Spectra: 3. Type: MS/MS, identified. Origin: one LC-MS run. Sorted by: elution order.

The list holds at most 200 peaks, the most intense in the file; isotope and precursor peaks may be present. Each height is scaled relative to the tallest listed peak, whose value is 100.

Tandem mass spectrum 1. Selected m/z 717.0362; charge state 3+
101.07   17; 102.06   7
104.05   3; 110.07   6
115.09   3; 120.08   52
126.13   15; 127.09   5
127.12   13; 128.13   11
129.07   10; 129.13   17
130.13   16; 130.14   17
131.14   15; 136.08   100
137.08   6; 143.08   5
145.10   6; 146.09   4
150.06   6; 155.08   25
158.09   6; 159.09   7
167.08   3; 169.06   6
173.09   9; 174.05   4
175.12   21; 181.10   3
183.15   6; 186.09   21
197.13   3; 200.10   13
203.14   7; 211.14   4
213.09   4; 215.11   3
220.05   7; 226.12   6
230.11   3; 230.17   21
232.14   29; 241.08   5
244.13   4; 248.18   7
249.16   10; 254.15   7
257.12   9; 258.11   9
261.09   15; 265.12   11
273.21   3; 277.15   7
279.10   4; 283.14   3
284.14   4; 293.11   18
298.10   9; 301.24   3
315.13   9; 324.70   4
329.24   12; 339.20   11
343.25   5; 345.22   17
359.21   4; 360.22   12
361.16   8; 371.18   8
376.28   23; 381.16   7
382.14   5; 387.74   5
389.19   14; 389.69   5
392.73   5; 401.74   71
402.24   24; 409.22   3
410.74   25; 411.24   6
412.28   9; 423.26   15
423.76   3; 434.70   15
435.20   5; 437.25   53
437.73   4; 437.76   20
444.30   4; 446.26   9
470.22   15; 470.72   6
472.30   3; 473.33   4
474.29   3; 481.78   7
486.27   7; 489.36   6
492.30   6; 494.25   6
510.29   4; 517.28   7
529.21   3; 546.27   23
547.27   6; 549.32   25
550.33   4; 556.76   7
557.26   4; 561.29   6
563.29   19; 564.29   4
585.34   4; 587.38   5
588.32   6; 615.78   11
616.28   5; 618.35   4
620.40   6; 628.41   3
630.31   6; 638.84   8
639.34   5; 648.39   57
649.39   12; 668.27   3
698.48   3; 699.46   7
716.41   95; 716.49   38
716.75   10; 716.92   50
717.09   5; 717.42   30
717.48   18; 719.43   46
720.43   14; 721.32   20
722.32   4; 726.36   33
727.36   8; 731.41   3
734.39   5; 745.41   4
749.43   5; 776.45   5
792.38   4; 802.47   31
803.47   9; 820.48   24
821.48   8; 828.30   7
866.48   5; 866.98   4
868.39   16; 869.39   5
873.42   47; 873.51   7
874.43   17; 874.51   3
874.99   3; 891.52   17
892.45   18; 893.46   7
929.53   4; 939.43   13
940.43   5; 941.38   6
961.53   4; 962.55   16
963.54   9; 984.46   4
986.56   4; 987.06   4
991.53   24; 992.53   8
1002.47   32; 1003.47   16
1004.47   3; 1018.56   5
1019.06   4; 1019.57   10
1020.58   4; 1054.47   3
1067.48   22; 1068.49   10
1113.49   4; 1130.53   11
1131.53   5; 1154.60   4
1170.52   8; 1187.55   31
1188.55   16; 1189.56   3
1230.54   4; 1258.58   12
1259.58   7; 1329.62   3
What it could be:
  (+229.16)-VYGVATAAGQEFYW(+31.99)LGR [90%]
PTMs: a TMT 6/10/11-plex tag on the N-terminus and dioxidation on W14
Explained intensity: 50%
Organism: Oceanidesulfovibrio marinus
Annotation:
| m/z | ion |
|---|---|
| 136.08 | immonium Y |
| 648.39 | b4 |
| 120.08 | immonium F |
| 873.42 | y6 |
| 719.43 | b5 |
| 726.36 | y5 |
| 1002.47 | y7 |
| 1187.55 | y9 |
| 802.47 | b6-H2O |
| 232.14 | y2 |
| 155.08 | int(AT-H2O) |
| 549.32 | b3 |
| 820.48 | b6 |
| 546.27 | y4-NH3 |
| 175.12 | y1 |
| 230.17 | tag ion |
| 186.09 | int(GQ) |
| 563.29 | y4 |
| 130.14 | reporter ion |
| 891.52 | b7 |
| 874.43 | y6 iso1 |
| 345.22 | y3 |
| 101.07 | immonium Q |
| 129.13 | reporter ion |
| 1188.55 | y9 iso1 |
| 1003.47 | y7 iso1 |
| 962.55 | b8 |
| 130.13 | reporter ion |
| 131.14 | reporter ion |
| 126.13 | reporter ion |
| 720.43 | b5 iso1 |
| 127.12 | reporter ion |
| 200.10 | int(AAG) |
| 649.39 | b4 iso1 |
| 329.24 | b1 |
| 1258.58 | y10 |
| 128.13 | reporter ion |
| 1130.53 | y8 |
| 129.07 | int(AG) |
| 1019.57 | b9 |
| 315.13 | int(GQE) |
| 258.11 | int(QE) |
| 173.09 | int(AT) |
| 803.47 | b6-H2O iso1 |
| 257.12 | int(AGQ) |
| 821.48 | b6 iso1 |
| 727.36 | y5 iso1 |
| 1170.52 | y9-NH3 |
| 1259.58 | y10 iso1 |
| 556.76 | y8-H2O²⁺ |
| 873.51 | b7-H2O |
| 102.06 | immonium E |
| 159.09 | immonium W |
| 226.12 | int(ATA-H2O) |
| 158.09 | y1-NH3 |
| 137.08 | immonium Y iso1 |
| 145.10 | int(AT-CO) |
| 492.30 | b2 |
| 620.40 | a4 |
| 547.27 | y4-NH3 iso1 |
| 1131.53 | y8 iso1 |
| 143.08 | int(AA) |
| 382.14 | int(YW(+31.99)) |
| 1113.49 | y8-NH3 |
| 557.26 | y8-H2O²⁺ iso1 |
| 1020.58 | b9 iso1 |
| 792.38 | y14-NH3²⁺ |
| 244.13 | int(ATA) |
| 564.29 | y4 iso1 |
| 550.33 | b3 iso1 |
| 984.46 | y7-H2O |
| 230.11 | int(QE-CO) |
| 1189.56 | y9 iso2 |
| 115.09 | int(AA-CO) |
| 474.29 | b2-H2O |
| 301.24 | a1 |
| 1004.47 | y7 iso2 |
| 215.11 | y2-NH3 |
| 874.51 | b7-H2O iso1 |
| 529.21 | int(FYW(+31.99)) |
| 1329.62 | y11 |

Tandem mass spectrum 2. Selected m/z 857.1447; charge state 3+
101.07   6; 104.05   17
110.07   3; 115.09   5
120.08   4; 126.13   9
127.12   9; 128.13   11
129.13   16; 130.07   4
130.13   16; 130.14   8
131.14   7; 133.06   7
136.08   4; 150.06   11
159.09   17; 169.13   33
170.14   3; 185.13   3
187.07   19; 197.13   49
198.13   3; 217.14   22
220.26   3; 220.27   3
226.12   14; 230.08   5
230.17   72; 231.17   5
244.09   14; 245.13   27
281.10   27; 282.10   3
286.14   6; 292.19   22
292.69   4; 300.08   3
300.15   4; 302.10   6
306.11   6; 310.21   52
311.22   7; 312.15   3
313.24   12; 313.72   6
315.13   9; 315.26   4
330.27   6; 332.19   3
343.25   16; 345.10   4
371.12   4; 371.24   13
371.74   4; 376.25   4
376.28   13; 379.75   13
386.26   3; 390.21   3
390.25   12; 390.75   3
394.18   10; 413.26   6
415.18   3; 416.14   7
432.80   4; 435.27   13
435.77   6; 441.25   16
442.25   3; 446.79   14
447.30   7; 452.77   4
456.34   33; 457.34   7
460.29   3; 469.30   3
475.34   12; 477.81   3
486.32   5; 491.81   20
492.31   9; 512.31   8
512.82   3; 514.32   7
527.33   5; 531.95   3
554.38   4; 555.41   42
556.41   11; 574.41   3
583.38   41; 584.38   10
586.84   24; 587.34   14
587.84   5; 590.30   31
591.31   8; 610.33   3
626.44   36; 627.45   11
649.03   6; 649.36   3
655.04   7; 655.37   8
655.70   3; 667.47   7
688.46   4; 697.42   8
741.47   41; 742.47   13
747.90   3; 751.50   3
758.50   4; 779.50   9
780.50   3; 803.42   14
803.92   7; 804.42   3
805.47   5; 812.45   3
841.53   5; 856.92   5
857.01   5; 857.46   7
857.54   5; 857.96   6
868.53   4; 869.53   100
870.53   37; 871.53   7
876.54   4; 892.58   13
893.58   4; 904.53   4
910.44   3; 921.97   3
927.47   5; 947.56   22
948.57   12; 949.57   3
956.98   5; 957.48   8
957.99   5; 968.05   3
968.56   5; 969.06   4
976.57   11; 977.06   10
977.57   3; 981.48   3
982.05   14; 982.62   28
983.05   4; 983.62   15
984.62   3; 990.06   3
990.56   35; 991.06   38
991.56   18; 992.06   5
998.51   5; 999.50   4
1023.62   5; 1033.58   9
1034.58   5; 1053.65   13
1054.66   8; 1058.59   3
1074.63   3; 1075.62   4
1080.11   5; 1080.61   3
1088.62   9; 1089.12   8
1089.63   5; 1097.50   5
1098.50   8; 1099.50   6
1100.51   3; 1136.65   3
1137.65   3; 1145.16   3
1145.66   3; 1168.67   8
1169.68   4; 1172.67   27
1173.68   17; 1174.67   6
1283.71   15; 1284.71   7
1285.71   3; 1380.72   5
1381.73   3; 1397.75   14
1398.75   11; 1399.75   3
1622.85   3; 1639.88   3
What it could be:
  (+229.16)-LIVADQIADDNPQK(+229.16)PVLMM [99%]
PTMs: a TMT 6/10/11-plex tag on the N-terminus and a TMT 6/10/11-plex tag on K14
Explained intensity: 70%
Peptide ends: one end was not made by the enzyme
Annotation:
| m/z | ion |
|---|---|
| 869.53 | b6 |
| 230.17 | tag ion |
| 310.21 | int(PVL) |
| 197.13 | int(PV) |
| 555.41 | b3 |
| 583.38 | int(PQK(+229.16)) |
| 741.47 | b5 |
| 991.06 | b14²⁺ iso1 |
| 870.53 | b6 iso1 |
| 626.44 | b4 |
| 990.56 | b14²⁺ |
| 456.34 | b2 |
| 169.13 | int(PV-CO) |
| 590.30 | y5 |
| 245.13 | int(LM) |
| 281.10 | y2 |
| 1172.67 | y8 |
| 586.84 | y8²⁺ |
| 217.14 | int(LM-CO) |
| 947.56 | y6 |
| 187.07 | int(AD) |
| 991.56 | b14²⁺ iso2 |
| 1173.68 | y8 iso1 |
| 104.05 | immonium M |
| 343.25 | b1 |
| 130.13 | reporter ion |
| 129.13 | reporter ion |
| 441.25 | int(PVLM) |
| 1283.71 | b10 |
| 1397.75 | b11 |
| 226.12 | int(PQ) |
| 244.09 | int(DQ) |
| 587.34 | y8²⁺ iso1 |
| 982.05 | b14-NH3²⁺ |
| 742.47 | b5 iso1 |
| 1053.65 | b8 |
| 892.58 | int(PQK(+229.16)PVL) |
| 948.57 | y6 iso1 |
| 150.06 | y1 |
| 556.41 | b3 iso1 |
| 1398.75 | b11 iso1 |
| 627.45 | b4 iso1 |
| 128.13 | reporter ion |
| 584.38 | int(PQK(+229.16)) iso1 |
| 394.18 | y3 |
| 779.50 | int(PQK(+229.16)PV) |
| 127.12 | reporter ion |
| 1088.62 | b16²⁺ |
| 315.13 | int(ADQ) |
| 126.13 | reporter ion |
| 591.31 | y5 iso1 |
| 1168.67 | b9 |
| 697.42 | int(NPQK(+229.16)) |
| 130.14 | reporter ion |
| 1089.12 | b16²⁺ iso1 |
| 1054.66 | b8 iso1 |
| 416.14 | int(ADDN) |
| 457.34 | b2 iso1 |
| 131.14 | reporter ion |
| 871.53 | b6 iso2 |
| 667.47 | int(K(+229.16)PVL) |
| 1284.71 | b10 iso1 |
| 311.22 | int(PVL) iso1 |
| 101.07 | immonium Q |
| 1174.67 | y8 iso2 |
| 286.14 | int(VAD) |
| 302.10 | int(ADD) |
| 486.32 | int(QK(+229.16)) |
| 841.53 | a6 |
| 992.06 | b14²⁺ iso3 |
| 230.08 | int(DN) |
| 1089.63 | b16²⁺ iso2 |
| 231.17 | tag ion iso1 |
| 1380.72 | b11-NH3 |
| 1080.11 | b16-NH3²⁺ |
| 587.84 | y8²⁺ iso2 |
| 554.38 | int(K(+229.16)PV) |
| 1075.62 | y7 |
| 345.10 | int(DDN) |
| 1169.68 | b9 iso1 |
| 893.58 | int(PQK(+229.16)PVL) iso1 |
| 300.15 | int(IAD) |
| 315.26 | a1 |
| 1399.75 | b11 iso2 |
| 780.50 | int(PQK(+229.16)PV) iso1 |
| 1145.66 | b17²⁺ iso1 |
| 282.10 | y2 iso1 |
| 1145.16 | b17²⁺ |
| 1622.85 | b13 |
| 198.13 | int(PV) iso1 |
| 170.14 | int(PV-CO) iso1 |
| 442.25 | int(PVLM) iso1 |
| 1285.71 | b10 iso2 |
| 1080.61 | b16-NH3²⁺ iso1 |
| 949.57 | y6 iso2 |
| 185.13 | int(IA) |
| 1058.59 | y7-NH3 |
| 415.18 | int(IADD) |
| 1381.73 | b11-NH3 iso1 |
| 1136.65 | b17-NH3²⁺ |

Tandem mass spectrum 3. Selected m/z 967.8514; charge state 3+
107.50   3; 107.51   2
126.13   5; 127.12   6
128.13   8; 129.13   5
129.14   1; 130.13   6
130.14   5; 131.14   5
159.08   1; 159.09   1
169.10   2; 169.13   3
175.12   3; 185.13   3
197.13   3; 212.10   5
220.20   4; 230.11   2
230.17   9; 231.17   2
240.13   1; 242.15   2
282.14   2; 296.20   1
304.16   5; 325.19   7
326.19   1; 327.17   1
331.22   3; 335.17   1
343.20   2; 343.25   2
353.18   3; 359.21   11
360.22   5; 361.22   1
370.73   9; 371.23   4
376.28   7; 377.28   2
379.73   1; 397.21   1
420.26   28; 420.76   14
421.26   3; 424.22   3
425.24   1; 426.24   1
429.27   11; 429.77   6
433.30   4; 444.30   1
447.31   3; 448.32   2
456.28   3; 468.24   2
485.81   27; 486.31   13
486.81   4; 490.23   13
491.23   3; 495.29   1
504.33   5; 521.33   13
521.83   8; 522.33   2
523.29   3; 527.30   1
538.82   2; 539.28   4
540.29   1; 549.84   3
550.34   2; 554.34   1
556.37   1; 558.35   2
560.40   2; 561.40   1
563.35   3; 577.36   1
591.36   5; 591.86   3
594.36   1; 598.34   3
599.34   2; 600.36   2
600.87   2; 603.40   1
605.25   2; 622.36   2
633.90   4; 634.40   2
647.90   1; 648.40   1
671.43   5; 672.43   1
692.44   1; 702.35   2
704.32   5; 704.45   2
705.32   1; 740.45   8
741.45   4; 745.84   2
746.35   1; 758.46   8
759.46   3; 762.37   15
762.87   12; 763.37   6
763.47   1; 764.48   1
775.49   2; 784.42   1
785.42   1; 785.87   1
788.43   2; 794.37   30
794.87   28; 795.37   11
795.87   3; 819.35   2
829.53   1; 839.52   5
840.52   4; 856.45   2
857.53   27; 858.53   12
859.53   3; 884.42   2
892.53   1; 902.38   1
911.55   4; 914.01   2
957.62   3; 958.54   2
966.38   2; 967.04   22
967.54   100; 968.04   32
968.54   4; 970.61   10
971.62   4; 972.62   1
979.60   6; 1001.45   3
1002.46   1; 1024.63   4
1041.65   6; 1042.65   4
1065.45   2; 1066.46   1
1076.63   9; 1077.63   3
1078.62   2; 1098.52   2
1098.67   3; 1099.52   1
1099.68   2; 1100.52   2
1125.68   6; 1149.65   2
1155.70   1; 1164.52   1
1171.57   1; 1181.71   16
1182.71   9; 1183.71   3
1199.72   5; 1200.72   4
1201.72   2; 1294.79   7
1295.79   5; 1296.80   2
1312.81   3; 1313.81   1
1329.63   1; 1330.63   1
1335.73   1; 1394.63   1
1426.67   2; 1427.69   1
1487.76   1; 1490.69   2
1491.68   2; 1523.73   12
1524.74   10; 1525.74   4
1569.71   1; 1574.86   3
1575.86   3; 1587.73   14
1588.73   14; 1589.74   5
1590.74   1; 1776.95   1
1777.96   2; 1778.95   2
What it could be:
  (+229.16)-LTNLSVLAGTIPPSAAVVM(+15.99)DVDGEER isolated at M+2 [99%]
PTMs: a TMT 6/10/11-plex tag on the N-terminus and oxidation on M19
Explained intensity: 48%
Organism: Oceanidesulfovibrio marinus
Annotation:
| m/z | ion |
|---|---|
| 794.37 | y15²⁺ |
| 794.87 | y15²⁺ iso1 |
| 857.53 | b6 |
| 1181.71 | b10-H2O |
| 762.37 | y15-CH4SO²⁺ |
| 1587.73 | y15 |
| 1588.73 | y15 iso1 |
| 490.23 | y4 |
| 858.53 | b6 iso1 |
| 762.87 | y15-CH4SO²⁺ iso1 |
| 1523.73 | y15-CH4SO |
| 795.37 | y15²⁺ iso2 |
| 970.61 | b7 |
| 1524.74 | y15-CH4SO iso1 |
| 230.17 | tag ion |
| 1182.71 | b10-H2O iso1 |
| 128.13 | reporter ion |
| 740.45 | b5-H2O |
| 758.46 | b5 |
| 1294.79 | b11-H2O |
| 130.13 | reporter ion |
| 1041.65 | b8 |
| 127.12 | reporter ion |
| 763.37 | y15-CH4SO²⁺ iso2 |
| 1199.72 | b10 |
| 1589.74 | y15 iso2 |
| 212.10 | int(AGT-H2O) |
| 1295.79 | b11-H2O iso1 |
| 304.16 | y2 |
| 126.13 | reporter ion |
| 131.14 | reporter ion |
| 129.13 | reporter ion |
| 704.32 | y6 |
| 671.43 | b4 |
| 839.52 | b6-H2O |
| 130.14 | reporter ion |
| 1200.72 | b10 iso1 |
| 741.45 | b5-H2O iso1 |
| 971.62 | b7 iso1 |
| 1525.74 | y15-CH4SO iso2 |
| 1042.65 | b8 iso1 |
| 371.23 | int(SVLA) |
| 424.22 | int(PPSAA) |
| 523.29 | int(PPSAAV) |
| 859.53 | b6 iso2 |
| 1098.67 | b9 |
| 175.12 | y1 |
| 491.23 | y4 iso1 |
| 759.46 | b5 iso1 |
| 795.87 | y15²⁺ iso3 |
| 353.18 | int(PPSA) |
| 1183.71 | b10-H2O iso2 |
| 1001.45 | y9-CH4SO |
| 1312.81 | b11 |
| 1065.45 | y9 |
| 745.84 | y14²⁺ |
| 1099.68 | b9 iso1 |
| 558.35 | b3 |
| 282.14 | int(PPS) |
| 1201.72 | b10 iso2 |
| 343.20 | int(LAGT) |
| 1296.80 | b11-H2O iso2 |
| 819.35 | y7 |
| 1426.67 | y14-CH4SO |
| 231.17 | tag ion iso1 |
| 242.15 | int(LAG) |
| 343.25 | b1 |
| 1491.68 | y14 iso1 |
| 230.11 | int(AGT) |
| 1100.52 | y10-CH4SO |
| 1490.69 | y14 |
| 605.25 | y5 |
| 1066.46 | y9 iso1 |
| 327.17 | int(PSAA) |
| 426.24 | int(PSAAV) |
| 1002.46 | y9-CH4SO iso1 |
| 705.32 | y6 iso1 |
| 1313.81 | b11 iso1 |
| 1590.74 | y15 iso3 |
| 672.43 | b4 iso1 |
| 829.53 | a6 |
| 902.38 | y8-CH4SO |
| 972.62 | b7 iso2 |
| 746.35 | y14²⁺ iso1 |
| 1427.69 | y14-CH4SO iso1 |
| 1329.63 | y13-CH4SO |
| 129.14 | reporter ion |
| 1569.71 | y15-H2O |
| 444.30 | b2 |
| 1164.52 | y10 |
| 1330.63 | y13-CH4SO iso1 |

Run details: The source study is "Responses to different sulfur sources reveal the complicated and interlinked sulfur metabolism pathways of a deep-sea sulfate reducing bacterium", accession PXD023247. organism=Oceanidesulfovibrio marinus. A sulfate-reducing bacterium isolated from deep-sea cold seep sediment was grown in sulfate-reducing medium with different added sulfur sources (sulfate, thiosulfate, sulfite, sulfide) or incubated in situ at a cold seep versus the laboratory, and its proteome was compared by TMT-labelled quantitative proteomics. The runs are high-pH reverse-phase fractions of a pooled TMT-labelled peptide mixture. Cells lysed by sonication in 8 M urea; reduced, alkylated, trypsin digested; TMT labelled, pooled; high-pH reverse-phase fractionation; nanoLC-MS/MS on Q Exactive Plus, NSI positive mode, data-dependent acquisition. Experimental condition: run type: fraction series; strain: CS1; material: cells. Digestion enzyme: trypsin. The instrument in this experiment was Q Exactive Plus; ions were fragmented by HCD.